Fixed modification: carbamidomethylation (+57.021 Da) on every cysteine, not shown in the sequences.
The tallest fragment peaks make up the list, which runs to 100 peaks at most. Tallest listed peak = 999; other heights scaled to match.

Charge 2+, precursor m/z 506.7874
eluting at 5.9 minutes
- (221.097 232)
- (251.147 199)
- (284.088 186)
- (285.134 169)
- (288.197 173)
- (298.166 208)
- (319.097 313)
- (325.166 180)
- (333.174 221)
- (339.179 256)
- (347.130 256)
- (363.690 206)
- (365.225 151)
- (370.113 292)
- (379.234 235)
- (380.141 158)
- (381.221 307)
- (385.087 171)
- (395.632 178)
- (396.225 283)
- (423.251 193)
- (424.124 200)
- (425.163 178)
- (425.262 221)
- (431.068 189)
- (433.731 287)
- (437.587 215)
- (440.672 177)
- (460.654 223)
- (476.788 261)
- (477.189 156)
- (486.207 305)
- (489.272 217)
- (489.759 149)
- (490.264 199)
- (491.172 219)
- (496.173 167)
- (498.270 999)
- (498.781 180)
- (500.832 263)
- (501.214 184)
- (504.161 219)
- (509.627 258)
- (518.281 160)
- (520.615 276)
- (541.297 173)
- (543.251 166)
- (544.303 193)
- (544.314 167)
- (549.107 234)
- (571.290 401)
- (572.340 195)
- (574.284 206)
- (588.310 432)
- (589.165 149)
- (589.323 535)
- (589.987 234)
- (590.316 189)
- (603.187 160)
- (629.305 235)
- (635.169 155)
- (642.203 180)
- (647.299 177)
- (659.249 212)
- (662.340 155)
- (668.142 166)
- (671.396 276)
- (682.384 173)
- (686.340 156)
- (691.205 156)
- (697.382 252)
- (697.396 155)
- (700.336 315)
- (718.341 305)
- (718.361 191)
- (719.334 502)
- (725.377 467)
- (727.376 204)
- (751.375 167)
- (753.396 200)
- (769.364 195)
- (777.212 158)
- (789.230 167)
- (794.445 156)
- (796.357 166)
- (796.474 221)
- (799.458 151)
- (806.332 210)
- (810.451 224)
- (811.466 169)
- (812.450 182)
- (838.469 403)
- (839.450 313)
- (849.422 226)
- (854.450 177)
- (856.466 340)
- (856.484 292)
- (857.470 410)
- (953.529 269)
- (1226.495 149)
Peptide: RGQVFHLR
ID confidence: 90%
Mods: none
Elemental formula: C45H73N17O10
Precursor error: -12.2 ppm
Intensity explained: 13%
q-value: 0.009
Neutral mass: 1011.560 Da
Stretches of unproven order: none
Marked peaks: b6 (725.38), b7 (838.47), b5-NH3 (571.29), y7-NH3 (839.45), y7 (856.48), y5 (671.40), y3 (425.26), y4 (572.34), b4-H2O (423.25), b3-NH3 (325.17), y6 (799.46)

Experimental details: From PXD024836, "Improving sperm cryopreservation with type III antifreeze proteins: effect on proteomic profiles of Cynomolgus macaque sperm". Sample conditions: organism: Macaca fascicularis; material: sperm. The sample was digested using trypsin. Spectrometer: timsTOF Pro.